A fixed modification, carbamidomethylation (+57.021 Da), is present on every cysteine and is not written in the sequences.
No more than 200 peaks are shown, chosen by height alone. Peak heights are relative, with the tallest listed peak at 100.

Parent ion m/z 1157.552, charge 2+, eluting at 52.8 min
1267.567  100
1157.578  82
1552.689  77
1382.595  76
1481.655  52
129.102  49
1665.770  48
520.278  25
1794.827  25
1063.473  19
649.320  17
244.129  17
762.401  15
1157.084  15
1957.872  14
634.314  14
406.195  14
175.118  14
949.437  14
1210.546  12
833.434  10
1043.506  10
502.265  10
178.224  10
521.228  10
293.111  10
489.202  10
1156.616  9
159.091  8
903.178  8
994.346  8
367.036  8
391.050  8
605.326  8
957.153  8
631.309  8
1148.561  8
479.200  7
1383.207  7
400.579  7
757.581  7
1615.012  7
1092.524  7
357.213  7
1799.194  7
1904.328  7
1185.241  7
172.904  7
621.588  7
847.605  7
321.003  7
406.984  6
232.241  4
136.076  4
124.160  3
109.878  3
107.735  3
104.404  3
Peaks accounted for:
175.12 → y1
521.23 → y3
634.31 → y4
949.44 → y6
1063.47 → y7
1210.55 → y8
1267.57 → y9
1382.60 → y10
1481.66 → y11
1552.69 → y12
1665.77 → y13
1794.83 → y14
1957.87 → y15
1043.51 → y16(2+)
357.21 → b3
520.28 → b4
649.32 → b5
762.40 → b6
833.43 → b7
502.27 → b4-H2O
631.31 → b5-H2O
1148.56 → prec-H2O(2+)
244.13 → internal DK
293.11 → internal YE
406.20 → internal YEL
136.08 → imm. Y
159.09 → imm. W
Candidates, best first:
- LDKYELAVDGFNWELWCR: 99%
Formula: C107H152N26O30S | Observed mass: 2313.089 Da | Order taken from the database: L1-D2, W13-E14, W16-C17

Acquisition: The sample: run type: standard. These are HCD spectra. The sample consists of synthetic peptides.